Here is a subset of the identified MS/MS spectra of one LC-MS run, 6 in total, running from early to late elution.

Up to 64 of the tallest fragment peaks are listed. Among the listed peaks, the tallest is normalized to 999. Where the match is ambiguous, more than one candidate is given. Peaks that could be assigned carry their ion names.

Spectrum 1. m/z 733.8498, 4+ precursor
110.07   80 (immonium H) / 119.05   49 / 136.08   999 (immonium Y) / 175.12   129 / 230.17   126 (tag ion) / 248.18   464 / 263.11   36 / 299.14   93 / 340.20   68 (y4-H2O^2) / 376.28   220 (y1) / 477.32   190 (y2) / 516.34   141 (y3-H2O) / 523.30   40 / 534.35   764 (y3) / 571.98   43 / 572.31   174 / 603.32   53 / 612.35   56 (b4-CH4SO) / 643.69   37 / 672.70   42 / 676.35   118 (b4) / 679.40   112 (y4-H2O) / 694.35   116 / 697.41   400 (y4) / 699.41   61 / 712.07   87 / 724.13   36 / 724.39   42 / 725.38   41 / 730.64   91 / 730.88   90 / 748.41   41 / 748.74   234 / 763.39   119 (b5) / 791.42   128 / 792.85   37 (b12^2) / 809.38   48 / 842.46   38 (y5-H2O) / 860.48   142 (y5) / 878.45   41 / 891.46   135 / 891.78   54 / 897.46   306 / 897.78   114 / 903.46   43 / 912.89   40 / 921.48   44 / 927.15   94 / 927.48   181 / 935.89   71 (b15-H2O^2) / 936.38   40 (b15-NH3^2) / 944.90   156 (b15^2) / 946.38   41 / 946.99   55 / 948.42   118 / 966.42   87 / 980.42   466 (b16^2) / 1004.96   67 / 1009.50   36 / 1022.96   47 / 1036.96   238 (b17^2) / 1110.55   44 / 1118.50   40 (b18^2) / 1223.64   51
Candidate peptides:
1. [TMT6plex]-M[Oxidation]LADSPPQDHSC[Carbamidomethyl]C[Carbamidomethyl]SGALYYGTK[TMT6plex] (90%)
PTMs: a TMT 6/10/11-plex tag on the N-terminus, oxidation on M1, carbamidomethylation on C12, carbamidomethylation on C13 and a TMT 6/10/11-plex tag on K22
Monoisotopic mass: 2931.3607 Da
Precursor error: +3.2 ppm
Order taken from the database: M1-D4, P6-C12, C13-G15

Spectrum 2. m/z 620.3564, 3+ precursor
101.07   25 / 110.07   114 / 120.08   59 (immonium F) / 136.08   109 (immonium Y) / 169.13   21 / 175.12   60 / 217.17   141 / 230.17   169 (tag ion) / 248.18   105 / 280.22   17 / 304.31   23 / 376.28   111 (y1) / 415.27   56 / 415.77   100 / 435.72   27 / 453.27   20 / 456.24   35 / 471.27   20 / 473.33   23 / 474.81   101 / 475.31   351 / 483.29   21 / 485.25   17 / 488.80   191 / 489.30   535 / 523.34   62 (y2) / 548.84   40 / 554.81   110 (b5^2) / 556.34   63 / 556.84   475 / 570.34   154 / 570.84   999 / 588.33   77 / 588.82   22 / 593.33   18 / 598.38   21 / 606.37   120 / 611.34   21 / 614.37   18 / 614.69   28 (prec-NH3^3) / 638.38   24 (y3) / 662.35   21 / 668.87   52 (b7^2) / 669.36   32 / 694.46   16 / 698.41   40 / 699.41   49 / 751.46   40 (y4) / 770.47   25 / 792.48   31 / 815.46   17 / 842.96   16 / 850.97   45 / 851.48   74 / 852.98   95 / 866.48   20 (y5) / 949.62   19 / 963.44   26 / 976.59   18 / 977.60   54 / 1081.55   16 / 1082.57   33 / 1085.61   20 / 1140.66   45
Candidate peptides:
1. [TMT6plex]-K[TMT6plex]YNEDLDFK[TMT6plex] (90%)
PTMs: a TMT 6/10/11-plex tag on the N-terminus, a TMT 6/10/11-plex tag on K1 and a TMT 6/10/11-plex tag on K9
Monoisotopic mass: 1858.0445 Da
Precursor error: +1.5 ppm
Order taken from the database: K1-E4

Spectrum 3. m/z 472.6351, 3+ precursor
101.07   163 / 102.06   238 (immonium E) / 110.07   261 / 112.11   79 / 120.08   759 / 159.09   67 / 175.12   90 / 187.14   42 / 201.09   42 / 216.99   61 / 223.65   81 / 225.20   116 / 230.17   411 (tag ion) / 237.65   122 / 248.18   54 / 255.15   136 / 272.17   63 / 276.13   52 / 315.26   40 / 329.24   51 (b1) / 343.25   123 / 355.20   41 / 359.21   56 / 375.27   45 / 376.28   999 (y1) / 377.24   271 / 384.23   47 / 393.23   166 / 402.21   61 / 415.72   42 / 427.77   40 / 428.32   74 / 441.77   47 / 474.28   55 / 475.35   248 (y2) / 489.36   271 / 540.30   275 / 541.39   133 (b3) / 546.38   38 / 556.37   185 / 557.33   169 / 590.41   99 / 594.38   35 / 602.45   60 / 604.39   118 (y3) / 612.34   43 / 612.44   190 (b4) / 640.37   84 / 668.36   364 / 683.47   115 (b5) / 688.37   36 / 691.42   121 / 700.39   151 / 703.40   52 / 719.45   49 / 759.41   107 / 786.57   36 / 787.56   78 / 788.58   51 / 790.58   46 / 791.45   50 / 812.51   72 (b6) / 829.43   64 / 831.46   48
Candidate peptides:
1. [TMT6plex]-VVLAAEEVK[TMT6plex] (99%)
PTMs: a TMT 6/10/11-plex tag on the N-terminus and a TMT 6/10/11-plex tag on K9
Monoisotopic mass: 1414.8801 Da
Precursor error: +2.4 ppm
Order taken from the database: V2-L3
Apparently also in the isolation window: [TMT6plex]-FPPEETLK[TMT6plex] (3+, m/z 473.62): 489.36 y2; 590.41 y3; 700.39 b4; 719.45 y4; 829.43 b5

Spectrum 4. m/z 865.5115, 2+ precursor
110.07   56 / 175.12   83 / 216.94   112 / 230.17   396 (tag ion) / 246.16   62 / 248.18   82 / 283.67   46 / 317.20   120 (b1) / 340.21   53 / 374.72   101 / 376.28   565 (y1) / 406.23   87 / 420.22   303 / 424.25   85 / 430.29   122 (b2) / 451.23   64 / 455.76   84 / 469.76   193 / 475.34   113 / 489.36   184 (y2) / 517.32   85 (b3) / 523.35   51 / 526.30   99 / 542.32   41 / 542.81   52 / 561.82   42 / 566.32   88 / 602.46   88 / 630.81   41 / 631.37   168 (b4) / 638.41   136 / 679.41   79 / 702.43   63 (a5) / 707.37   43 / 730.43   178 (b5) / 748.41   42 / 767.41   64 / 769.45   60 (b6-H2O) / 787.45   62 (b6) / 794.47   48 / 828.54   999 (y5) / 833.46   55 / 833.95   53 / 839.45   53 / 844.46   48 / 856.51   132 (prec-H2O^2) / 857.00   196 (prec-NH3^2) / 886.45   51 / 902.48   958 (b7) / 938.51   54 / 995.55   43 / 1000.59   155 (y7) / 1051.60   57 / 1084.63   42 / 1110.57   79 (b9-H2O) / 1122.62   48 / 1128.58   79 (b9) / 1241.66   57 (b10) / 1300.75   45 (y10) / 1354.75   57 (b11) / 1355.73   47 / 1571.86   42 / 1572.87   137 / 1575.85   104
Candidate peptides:
1. [TMT6plex]-SLSNVGDPEIIK[TMT6plex] (99%)
PTMs: a TMT 6/10/11-plex tag on the N-terminus and a TMT 6/10/11-plex tag on K12
Monoisotopic mass: 1729.0027 Da
Precursor error: +3.3 ppm
Order taken from the database: P8-E9

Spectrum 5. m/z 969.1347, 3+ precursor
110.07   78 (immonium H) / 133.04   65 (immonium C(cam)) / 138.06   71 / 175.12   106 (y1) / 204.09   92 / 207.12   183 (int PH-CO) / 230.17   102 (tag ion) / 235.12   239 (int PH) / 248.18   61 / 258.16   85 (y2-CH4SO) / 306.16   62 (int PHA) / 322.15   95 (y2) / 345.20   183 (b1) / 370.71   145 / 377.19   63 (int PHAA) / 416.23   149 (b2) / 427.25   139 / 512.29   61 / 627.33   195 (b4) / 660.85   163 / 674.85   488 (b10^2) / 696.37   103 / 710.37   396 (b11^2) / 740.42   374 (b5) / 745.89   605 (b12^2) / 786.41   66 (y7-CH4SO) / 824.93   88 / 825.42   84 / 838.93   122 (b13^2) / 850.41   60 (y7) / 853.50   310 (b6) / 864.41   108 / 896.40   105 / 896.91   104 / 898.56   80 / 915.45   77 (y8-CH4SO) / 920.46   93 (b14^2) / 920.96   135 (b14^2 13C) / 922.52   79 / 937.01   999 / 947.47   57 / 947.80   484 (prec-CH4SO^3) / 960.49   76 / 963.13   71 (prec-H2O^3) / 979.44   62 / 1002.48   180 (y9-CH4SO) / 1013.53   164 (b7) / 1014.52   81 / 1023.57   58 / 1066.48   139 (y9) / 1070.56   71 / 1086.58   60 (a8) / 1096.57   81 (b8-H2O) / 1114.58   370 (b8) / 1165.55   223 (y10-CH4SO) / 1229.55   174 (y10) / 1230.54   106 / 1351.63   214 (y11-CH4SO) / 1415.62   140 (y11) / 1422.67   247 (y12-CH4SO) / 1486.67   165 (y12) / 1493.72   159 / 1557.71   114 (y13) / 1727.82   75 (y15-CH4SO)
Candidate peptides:
1. [TMT6plex]-DAPNLIC[Carbamidomethyl]TPHAAWYSEQASIEM[Oxidation]R (99%)
PTMs: a TMT 6/10/11-plex tag on the N-terminus, carbamidomethylation on C7 and oxidation on M22
Monoisotopic mass: 2904.3738 Da
Precursor error: +2.9 ppm
Order taken from the database: P3-N4, P9-H10, S15-E16, Q17-E21

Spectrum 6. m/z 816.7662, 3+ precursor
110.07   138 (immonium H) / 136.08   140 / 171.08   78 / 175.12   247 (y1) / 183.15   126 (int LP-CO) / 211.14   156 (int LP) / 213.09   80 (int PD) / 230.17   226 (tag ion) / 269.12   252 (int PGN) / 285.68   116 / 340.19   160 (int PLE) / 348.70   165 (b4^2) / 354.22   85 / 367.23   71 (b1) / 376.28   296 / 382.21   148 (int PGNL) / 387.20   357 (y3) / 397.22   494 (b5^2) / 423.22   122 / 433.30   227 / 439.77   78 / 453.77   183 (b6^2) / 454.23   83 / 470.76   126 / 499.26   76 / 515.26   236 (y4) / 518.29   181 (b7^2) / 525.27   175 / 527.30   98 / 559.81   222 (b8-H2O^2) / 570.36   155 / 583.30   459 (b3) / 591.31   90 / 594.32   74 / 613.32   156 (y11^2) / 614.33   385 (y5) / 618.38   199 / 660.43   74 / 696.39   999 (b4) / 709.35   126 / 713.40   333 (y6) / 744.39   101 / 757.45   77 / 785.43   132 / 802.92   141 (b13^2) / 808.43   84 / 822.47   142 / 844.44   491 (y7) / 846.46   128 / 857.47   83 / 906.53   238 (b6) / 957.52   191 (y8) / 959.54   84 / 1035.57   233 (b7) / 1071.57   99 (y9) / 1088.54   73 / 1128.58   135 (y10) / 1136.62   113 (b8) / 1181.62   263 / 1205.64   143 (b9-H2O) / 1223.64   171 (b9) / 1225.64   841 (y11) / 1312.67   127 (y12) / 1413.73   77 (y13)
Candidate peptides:
1. [TMT6plex]-HTDLPLETSPGNLMVVQPDR (99%)
PTMs: a TMT 6/10/11-plex tag on the N-terminus
Monoisotopic mass: 2447.2681 Da
Precursor error: +3.5 ppm
Order taken from the database: T2-D3, P18-D19

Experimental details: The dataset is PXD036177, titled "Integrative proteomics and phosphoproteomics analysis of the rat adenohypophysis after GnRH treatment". The sample was prepared from Rattus norvegicus. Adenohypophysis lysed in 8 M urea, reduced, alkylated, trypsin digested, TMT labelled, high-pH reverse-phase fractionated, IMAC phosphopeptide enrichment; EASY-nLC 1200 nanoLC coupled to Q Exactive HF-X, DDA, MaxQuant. Sample conditions: material: adenohypophysis; multiplexed conditions: negative control and GnRH (gonadorelin) treated. Proteolysis: trypsin. Fragmentation was done with HCD.